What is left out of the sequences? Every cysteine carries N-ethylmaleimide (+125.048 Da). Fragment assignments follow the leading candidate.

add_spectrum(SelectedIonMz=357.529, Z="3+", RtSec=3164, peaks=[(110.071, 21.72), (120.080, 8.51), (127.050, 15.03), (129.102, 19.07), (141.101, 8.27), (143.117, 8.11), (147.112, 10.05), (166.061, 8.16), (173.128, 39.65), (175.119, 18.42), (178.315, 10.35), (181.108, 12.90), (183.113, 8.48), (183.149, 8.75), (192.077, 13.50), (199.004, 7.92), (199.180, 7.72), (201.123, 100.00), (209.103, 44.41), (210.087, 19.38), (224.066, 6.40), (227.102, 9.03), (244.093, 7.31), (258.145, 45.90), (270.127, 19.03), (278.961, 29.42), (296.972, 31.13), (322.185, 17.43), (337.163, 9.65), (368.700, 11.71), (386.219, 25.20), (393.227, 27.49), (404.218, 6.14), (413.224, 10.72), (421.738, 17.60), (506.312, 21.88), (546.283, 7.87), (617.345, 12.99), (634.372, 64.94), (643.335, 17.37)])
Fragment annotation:
175.119 y1
322.185 y2
393.227 y3
506.312 y4
634.372 y5
386.219 y6 2+
421.738 y7 2+
617.345 y5-NH3
413.224 y7-NH3 2+
201.123 a2
181.108 int(AH-CO)
209.103 int(AH)
337.163 int(AHQ)
110.071 imm H
120.080 imm F
ID: DLAHQLAFR
Confidence in the match: very high
Mods: none; Chemical formula: C48H75N15O13; Explained intensity: 52%; Cleavages seen: 7 of 8; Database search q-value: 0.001; Neutral mass: 1069.565 Da; Cleavage: one end was not made by the enzyme; Order not fixed by the main ion series: D1-L2

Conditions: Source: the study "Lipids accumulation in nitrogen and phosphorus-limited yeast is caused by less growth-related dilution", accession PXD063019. Organisms in this study: Yarrowia lipolytica and Rhodotorula toruloides. Sample conditions: strain: IFO0880; material: cells; method: label-free data-dependent acquisition, Orbitrap Fusion Lumos. Proteolytic enzyme: trypsin. Note that fragmentation was by HCD.